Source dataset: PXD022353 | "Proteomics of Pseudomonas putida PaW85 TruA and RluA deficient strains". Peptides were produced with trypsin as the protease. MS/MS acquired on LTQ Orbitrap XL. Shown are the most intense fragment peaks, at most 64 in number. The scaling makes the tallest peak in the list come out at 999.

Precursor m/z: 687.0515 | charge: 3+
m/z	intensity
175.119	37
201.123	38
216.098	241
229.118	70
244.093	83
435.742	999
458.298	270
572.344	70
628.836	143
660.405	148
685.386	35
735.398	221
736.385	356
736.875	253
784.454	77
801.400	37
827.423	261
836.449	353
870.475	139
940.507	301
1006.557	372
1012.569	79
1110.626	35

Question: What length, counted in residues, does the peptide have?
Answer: 19 residues long.

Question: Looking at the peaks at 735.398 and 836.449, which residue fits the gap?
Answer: The separation is 101.051, consistent with threonine (T) at residue mass 101.048.

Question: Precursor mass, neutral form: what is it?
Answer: 2058.133 Da, i.e. (m/z − 1.00728) × 3.

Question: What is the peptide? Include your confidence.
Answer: DAGLQVKDIIGLTYNPLTK
How sure: 98%
Competing matches: none close

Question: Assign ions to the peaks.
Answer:
201.12	int DI-CO
216.10	a3
229.12	int DI
244.09	b3
458.30	y4
572.34	y5
735.40	y6
827.42	b8
836.45	y7
940.51	b9
1006.56	y9
1110.63	b11